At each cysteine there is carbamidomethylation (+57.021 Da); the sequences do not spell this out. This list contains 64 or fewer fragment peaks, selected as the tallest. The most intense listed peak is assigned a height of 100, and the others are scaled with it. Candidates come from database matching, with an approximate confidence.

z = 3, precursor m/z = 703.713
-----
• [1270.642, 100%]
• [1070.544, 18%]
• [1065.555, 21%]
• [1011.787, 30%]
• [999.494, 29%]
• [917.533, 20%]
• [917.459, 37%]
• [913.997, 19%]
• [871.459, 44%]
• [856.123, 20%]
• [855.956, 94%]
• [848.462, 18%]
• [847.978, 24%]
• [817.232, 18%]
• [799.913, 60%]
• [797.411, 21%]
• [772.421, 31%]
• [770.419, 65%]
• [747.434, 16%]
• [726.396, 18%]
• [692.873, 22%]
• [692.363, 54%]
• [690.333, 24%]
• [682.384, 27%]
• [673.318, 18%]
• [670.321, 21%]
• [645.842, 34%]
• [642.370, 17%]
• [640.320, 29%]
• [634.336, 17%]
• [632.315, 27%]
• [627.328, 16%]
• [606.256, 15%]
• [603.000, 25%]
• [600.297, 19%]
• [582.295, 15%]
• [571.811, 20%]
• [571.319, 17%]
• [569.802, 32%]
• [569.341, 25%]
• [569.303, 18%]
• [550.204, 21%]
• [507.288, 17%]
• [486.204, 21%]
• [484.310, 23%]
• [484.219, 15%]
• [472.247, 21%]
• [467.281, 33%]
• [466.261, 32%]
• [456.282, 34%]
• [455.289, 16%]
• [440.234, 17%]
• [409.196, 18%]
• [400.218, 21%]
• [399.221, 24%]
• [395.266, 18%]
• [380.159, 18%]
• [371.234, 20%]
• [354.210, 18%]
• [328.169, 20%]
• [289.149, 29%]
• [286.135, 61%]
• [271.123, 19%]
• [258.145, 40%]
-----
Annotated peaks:
770.419  y7
871.459  y8
1070.544  y10
1270.642  y12
692.363  y13++
855.956  y16++
286.135  b3
399.221  b4
627.328  b6
726.396  b7
569.303  y5-NH3
258.145  a3
Proposed sequence: DGLILDVIEAAQTPSDAKPR
Match probability: 90%
Mods: none
Theoretical neutral mass: 2108.1113 Da
Matched intensity: 32%
Bonds covered: 8 of 19
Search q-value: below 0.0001
From protein: N-acetylglucosamine-6-phosphate deacetylase (CCNA_00452, A0A0H3C4P8)
Location: 26-45
Species: Caulobacter vibrioides
Observed mass: 2108.117 Da

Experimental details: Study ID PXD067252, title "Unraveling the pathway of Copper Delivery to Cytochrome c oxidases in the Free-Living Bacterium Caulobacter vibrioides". The sample derives from Caulobacter vibrioides NA1000. Conditions of this sample: strain: NA1000; material: whole cells. Digested with trypsin. MS used: timsTOF Pro.